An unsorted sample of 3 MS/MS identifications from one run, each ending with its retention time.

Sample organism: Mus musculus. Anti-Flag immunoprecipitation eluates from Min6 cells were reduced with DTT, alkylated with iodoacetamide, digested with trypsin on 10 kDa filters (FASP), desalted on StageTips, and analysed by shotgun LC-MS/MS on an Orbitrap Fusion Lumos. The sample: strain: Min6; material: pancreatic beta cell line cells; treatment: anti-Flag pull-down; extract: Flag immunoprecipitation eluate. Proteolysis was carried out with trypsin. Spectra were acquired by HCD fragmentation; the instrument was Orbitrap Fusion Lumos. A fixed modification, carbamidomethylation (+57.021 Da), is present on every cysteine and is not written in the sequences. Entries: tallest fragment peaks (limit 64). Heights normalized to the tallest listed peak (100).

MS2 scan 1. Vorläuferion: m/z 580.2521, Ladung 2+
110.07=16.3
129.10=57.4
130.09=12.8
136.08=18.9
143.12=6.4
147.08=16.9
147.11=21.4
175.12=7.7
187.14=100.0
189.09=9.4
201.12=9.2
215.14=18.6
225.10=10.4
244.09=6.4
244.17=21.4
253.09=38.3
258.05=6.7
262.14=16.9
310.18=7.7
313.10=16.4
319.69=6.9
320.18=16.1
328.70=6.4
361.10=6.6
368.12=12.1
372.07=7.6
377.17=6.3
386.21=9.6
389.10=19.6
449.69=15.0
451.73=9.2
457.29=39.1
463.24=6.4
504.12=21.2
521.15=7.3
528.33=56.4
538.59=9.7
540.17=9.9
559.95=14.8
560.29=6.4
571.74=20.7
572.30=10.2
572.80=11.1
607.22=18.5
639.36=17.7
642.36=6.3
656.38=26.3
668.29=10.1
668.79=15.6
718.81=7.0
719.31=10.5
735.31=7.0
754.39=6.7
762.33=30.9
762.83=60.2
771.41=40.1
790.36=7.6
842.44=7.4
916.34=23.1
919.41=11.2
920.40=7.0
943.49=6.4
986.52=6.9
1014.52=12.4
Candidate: CN[Ammonia-loss]MDQAGRPK 0.90
What each peak is:
110.07=16.3 ?
129.10=57.4 y1-H2O
130.09=12.8 y1-NH3
136.08=18.9 ?
143.12=6.4 ?
147.08=16.9 ?
147.11=21.4 y1
175.12=7.7 ?
187.14=100.0 ?
189.09=9.4 ?
201.12=9.2 ?
215.14=18.6 ?
225.10=10.4 ?
244.09=6.4 ?
244.17=21.4 y2
253.09=38.3 ?
258.05=6.7 b2
262.14=16.9 ?
310.18=7.7 ?
313.10=16.4 ?
319.69=6.9 ?
320.18=16.1 y6-NH3 2+
328.70=6.4 y6 2+
361.10=6.6 a3
368.12=12.1 ?
372.07=7.6 b3-NH3
377.17=6.3 ?
386.21=9.6 y7 2+
389.10=19.6 b3
449.69=15.0 ?
451.73=9.2 y8 2+
457.29=39.1 y4
463.24=6.4 ?
504.12=21.2 b4
521.15=7.3 ?
528.33=56.4 y5
538.59=9.7 ?
540.17=9.9 ?
559.95=14.8 ?
560.29=6.4 ?
571.74=20.7 precursor-NH3 2+
572.30=10.2 ?
572.80=11.1 ?
607.22=18.5 ?
639.36=17.7 y6-NH3
642.36=6.3 ?
656.38=26.3 y6
668.29=10.1 ?
668.79=15.6 ?
718.81=7.0 ?
719.31=10.5 ?
735.31=7.0 ?
754.39=6.7 y7-NH3
762.33=30.9 ?
762.83=60.2 ?
771.41=40.1 y7
790.36=7.6 ?
842.44=7.4 ?
916.34=23.1 b8
919.41=11.2 ?
920.40=7.0 ?
943.49=6.4 ?
986.52=6.9 ?
1014.52=12.4 ?
RT: 22.6 min

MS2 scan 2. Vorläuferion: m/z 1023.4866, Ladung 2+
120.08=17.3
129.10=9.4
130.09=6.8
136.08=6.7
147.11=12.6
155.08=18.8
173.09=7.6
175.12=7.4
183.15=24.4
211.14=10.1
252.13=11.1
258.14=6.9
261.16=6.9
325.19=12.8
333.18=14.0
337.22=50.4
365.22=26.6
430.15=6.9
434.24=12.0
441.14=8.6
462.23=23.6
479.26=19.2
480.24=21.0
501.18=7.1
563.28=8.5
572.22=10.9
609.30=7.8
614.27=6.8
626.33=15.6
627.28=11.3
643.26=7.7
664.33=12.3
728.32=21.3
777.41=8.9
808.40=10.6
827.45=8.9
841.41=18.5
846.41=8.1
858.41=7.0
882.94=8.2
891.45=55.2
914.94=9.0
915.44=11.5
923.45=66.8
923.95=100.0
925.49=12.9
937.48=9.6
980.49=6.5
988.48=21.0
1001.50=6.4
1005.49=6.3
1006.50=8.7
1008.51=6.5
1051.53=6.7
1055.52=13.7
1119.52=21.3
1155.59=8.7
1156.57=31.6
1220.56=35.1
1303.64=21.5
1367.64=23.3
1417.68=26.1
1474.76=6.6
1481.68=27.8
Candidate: EAPGPINFTMFLTM[Oxidation]FGEK 0.99
What each peak is:
120.08=17.3 imm F
129.10=9.4 y1-H2O
130.09=6.8 y1-NH3
136.08=6.7 ?
147.11=12.6 y1
155.08=18.8 ?
173.09=7.6 a2
175.12=7.4 ?
183.15=24.4 ?
211.14=10.1 ?
252.13=11.1 internal PGP
258.14=6.9 y2-H2O
261.16=6.9 ?
325.19=12.8 internal PIN
333.18=14.0 y3
337.22=50.4 ?
365.22=26.6 internal PGPI
430.15=6.9 ?
434.24=12.0 ?
441.14=8.6 ?
462.23=23.6 y4-H2O
479.26=19.2 internal PGPIN
480.24=21.0 y4
501.18=7.1 ?
563.28=8.5 y5-CH4SO
572.22=10.9 ?
609.30=7.8 ?
614.27=6.8 ?
626.33=15.6 internal PGPINF
627.28=11.3 y5
643.26=7.7 ?
664.33=12.3 y6-CH4SO
728.32=21.3 y6
777.41=8.9 y7-CH4SO
808.40=10.6 b8-H2O
827.45=8.9 ?
841.41=18.5 y7
846.41=8.1 y14 2+
858.41=7.0 ?
882.94=8.2 ?
891.45=55.2 y16-CH4SO 2+
914.94=9.0 y16-NH3 2+
915.44=11.5 y16-NH3 2+ iso1
923.45=66.8 y16 2+
923.95=100.0 y16 2+ iso1
925.49=12.9 ?
937.48=9.6 ?
980.49=6.5 ?
988.48=21.0 y8
1001.50=6.4 ?
1005.49=6.3 ?
1006.50=8.7 ?
1008.51=6.5 ?
1051.53=6.7 ?
1055.52=13.7 y9-CH4SO
1119.52=21.3 y9
1155.59=8.7 ?
1156.57=31.6 y10-CH4SO
1220.56=35.1 y10
1303.64=21.5 y11-CH4SO
1367.64=23.3 y11
1417.68=26.1 y12-CH4SO
1474.76=6.6 ?
1481.68=27.8 y12
RT: 106.6 min

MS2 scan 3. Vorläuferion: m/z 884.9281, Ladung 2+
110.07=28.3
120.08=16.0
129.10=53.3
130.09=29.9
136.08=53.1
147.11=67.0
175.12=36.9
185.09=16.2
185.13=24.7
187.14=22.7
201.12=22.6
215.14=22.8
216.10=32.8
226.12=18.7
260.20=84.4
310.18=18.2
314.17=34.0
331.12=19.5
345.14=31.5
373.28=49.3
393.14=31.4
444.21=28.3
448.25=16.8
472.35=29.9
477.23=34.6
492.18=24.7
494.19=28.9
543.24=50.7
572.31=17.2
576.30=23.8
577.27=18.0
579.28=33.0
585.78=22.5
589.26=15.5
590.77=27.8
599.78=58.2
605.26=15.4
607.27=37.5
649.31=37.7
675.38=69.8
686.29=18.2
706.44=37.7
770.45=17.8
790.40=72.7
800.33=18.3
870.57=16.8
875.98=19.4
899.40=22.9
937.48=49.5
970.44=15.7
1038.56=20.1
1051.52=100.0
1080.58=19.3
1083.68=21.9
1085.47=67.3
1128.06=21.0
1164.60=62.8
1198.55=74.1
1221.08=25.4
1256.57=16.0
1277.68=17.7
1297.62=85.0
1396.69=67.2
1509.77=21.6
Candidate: TNEM[Oxidation]LLNFN[Deamidated]NLSSVR 0.98
What each peak is:
110.07=28.3 ?
120.08=16.0 imm F
129.10=53.3 ?
130.09=29.9 ?
136.08=53.1 ?
147.11=67.0 ?
175.12=36.9 y1
185.09=16.2 ?
185.13=24.7 ?
187.14=22.7 ?
201.12=22.6 ?
215.14=22.8 ?
216.10=32.8 b2
226.12=18.7 ?
260.20=84.4 ?
310.18=18.2 ?
314.17=34.0 ?
331.12=19.5 ?
345.14=31.5 b3
373.28=49.3 ?
393.14=31.4 ?
444.21=28.3 ?
448.25=16.8 y4
472.35=29.9 ?
477.23=34.6 ?
492.18=24.7 b4
494.19=28.9 ?
543.24=50.7 ?
572.31=17.2 ?
576.30=23.8 ?
577.27=18.0 a5
579.28=33.0 ?
585.78=22.5 ?
589.26=15.5 ?
590.77=27.8 ?
599.78=58.2 ?
605.26=15.4 b5
607.27=37.5 ?
649.31=37.7 ?
675.38=69.8 y6
686.29=18.2 ?
706.44=37.7 ?
770.45=17.8 ?
790.40=72.7 y7
800.33=18.3 ?
870.57=16.8 ?
875.98=19.4 ?
899.40=22.9 ?
937.48=49.5 y8
970.44=15.7 ?
1038.56=20.1 ?
1051.52=100.0 y9
1080.58=19.3 ?
1083.68=21.9 ?
1085.47=67.3 ?
1128.06=21.0 ?
1164.60=62.8 y10
1198.55=74.1 ?
1221.08=25.4 ?
1256.57=16.0 ?
1277.68=17.7 y11
1297.62=85.0 ?
1396.69=67.2 ?
1509.77=21.6 ?
RT: 90.7 min